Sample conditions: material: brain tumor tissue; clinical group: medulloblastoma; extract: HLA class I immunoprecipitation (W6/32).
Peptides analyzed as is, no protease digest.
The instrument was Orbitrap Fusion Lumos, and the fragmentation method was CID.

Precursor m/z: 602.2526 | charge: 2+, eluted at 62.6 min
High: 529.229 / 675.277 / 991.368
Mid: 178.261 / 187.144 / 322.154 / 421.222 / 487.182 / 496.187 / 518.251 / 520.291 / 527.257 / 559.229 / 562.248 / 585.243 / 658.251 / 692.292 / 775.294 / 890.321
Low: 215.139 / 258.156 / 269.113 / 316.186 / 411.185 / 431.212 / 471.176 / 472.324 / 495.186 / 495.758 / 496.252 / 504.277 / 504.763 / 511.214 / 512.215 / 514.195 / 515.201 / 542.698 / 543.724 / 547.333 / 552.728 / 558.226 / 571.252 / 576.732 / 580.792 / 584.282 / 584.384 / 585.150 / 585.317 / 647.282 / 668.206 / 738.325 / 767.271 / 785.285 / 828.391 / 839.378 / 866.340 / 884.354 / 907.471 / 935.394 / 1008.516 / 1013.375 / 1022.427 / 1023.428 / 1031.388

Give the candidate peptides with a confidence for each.
* YNYAYPYSY: 98%

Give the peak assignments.
269.11 is y2, 495.19 is b4-NH3, 511.21 is y4-H2O, 512.22 is b4, 529.23 is y4, 647.28 is a5, 658.25 is b5-NH3, 675.28 is b5, 692.29 is y5, 935.39 is b7, 1022.43 is b8, 1023.43 is b8 isotope

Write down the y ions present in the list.
y2, y4 and y5.